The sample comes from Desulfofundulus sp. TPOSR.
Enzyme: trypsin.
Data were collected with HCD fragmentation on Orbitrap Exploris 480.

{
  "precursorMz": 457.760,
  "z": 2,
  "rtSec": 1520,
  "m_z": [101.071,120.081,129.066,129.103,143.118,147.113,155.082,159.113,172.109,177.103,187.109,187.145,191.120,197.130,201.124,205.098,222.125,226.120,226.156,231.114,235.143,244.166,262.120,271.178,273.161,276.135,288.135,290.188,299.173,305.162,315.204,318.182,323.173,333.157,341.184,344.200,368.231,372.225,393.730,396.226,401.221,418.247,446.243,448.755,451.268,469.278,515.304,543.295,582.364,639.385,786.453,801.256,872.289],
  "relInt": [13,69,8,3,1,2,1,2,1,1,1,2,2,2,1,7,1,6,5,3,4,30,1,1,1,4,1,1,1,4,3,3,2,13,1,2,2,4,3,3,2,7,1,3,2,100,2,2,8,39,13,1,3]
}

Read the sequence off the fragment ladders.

The precursor sits at m/z 457.760 with charge 2+, so the neutral mass is 913.505 Da.

From a start of water plus a proton (19.018), the y ions read from the C-terminal end:
y1 147.113: +128.095 = K
y2 244.166: +97.053 = P
y3 315.204: +71.038 = A
y4 372.225: +57.021 = G
y5 469.278: +97.053 = P
y6 582.364: +113.086 = L/I
y7 639.385: +57.021 = G
y8 786.453: +147.068 = F
Subtract the last y ion from the whole peptide (MH+): 128.06 = perhaps Q, or A + G (order unknown)

From the N-terminus, the b series, with one proton (1.007) as its origin:
b? 129.066: +128.059 = perhaps Q, or A + G (order unknown)
b? 276.135: +147.069 = F
b? 333.157: +57.022 = G
b? 446.243: +113.086 = L/I
b? 543.295: +97.052 = P

That gives <gap 128.059>FGLPGAPK; these steps do not settle the rest. I and L are not distinguished.

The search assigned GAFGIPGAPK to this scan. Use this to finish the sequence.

128.059: GA, 128.059 by calculation
Whole peptide: calculated 913.502 Da, measured 913.505.

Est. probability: 0.99
Explained peaks:
m/z 101.071: a2
m/z 120.081: F immonium
m/z 129.066: b2
m/z 129.103: y1-H2O
m/z 147.113: y1
m/z 155.082: int(PG)
m/z 177.103: int(FG-CO)
m/z 205.098: int(FG)
m/z 226.120: int(PGA)
m/z 226.156: y2-H2O
m/z 235.143: y5²⁺
m/z 244.166: y2
m/z 276.135: b3
m/z 305.162: a4
m/z 315.204: y3
m/z 318.182: int(FGI)
m/z 323.173: int(PGAP)
m/z 333.157: b4
m/z 372.225: y4
m/z 393.730: y8²⁺
m/z 418.247: a5
m/z 446.243: b5
m/z 448.755: precursor-H2O²⁺
m/z 469.278: y5
m/z 543.295: b6
m/z 582.364: y6
m/z 639.385: y7
m/z 786.453: y8